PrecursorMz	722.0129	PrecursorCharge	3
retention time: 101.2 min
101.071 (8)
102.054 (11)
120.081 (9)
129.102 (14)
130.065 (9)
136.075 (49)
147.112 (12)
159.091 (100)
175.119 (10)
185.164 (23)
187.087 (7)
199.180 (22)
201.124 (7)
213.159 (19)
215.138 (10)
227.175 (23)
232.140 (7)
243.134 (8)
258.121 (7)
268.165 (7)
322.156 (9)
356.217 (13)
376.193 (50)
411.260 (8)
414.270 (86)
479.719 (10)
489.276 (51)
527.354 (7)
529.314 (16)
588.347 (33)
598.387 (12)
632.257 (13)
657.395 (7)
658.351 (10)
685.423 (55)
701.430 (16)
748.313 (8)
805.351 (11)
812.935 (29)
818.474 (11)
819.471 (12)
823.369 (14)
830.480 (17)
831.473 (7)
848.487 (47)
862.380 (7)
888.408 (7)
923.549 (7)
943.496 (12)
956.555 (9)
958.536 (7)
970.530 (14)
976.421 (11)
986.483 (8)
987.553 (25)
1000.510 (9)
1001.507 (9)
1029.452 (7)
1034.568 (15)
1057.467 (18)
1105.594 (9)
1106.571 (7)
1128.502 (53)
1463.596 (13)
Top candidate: VDGEAFEGGTDQGAELVLGSGR (0.90)
Modifications: none
Molecular formula: C90H142N26O36
Theoretical neutral mass: 2163.0080 Da
Error: +4.1 ppm
Matched intensity: 22%
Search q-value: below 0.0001
Precursor neutral mass: 2163.017 Da
Stretches of unproven order: V1-E7, G9-Q12, G13-A14, G19-S20
Fragment assignments:
y1 175.12
y2 232.14
y4 376.19
y5 489.28
y6 588.35
y7 701.43
y8 830.48
y10 958.54
b7 748.31
b8 805.35
b15 1463.60
immonium Q 101.07
immonium E 102.05
immonium F 120.08
Likely also present: VGAQHSQDYAAWYSAIPGLK, 3+, precursor 721.36. Ions: y1 147.11, y4 414.27, y5 527.35, y7 685.42, b8 823.37, y8 848.49, y9 1034.57, b10 1057.47, b11 1128.50

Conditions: Proteins were cut into peptides with trypsin. Precursors were fragmented using HCD; instrument: Orbitrap Exploris 480.